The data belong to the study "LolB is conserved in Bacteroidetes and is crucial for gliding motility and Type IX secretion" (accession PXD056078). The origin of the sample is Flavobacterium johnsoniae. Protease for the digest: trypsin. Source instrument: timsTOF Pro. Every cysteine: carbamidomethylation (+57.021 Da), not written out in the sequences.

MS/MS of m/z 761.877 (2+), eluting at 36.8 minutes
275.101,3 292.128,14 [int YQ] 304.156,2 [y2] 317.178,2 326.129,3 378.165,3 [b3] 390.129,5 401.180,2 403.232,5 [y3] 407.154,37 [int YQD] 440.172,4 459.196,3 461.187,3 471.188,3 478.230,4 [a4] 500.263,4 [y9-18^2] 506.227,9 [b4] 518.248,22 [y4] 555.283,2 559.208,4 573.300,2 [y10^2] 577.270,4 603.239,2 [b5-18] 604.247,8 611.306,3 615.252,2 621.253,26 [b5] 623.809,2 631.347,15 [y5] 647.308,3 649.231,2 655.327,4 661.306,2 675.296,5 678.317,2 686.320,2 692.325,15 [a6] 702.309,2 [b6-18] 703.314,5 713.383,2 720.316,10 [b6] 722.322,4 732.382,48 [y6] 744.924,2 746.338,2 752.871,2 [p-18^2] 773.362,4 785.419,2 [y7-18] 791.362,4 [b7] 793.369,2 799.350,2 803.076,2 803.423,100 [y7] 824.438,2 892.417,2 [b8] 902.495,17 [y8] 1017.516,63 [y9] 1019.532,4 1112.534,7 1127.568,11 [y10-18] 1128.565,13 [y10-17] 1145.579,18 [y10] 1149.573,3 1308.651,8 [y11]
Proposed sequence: DVYQDVATIDVER [confident]
Modified residues: none; Explained intensity: 80%; Bond coverage: 10 of 12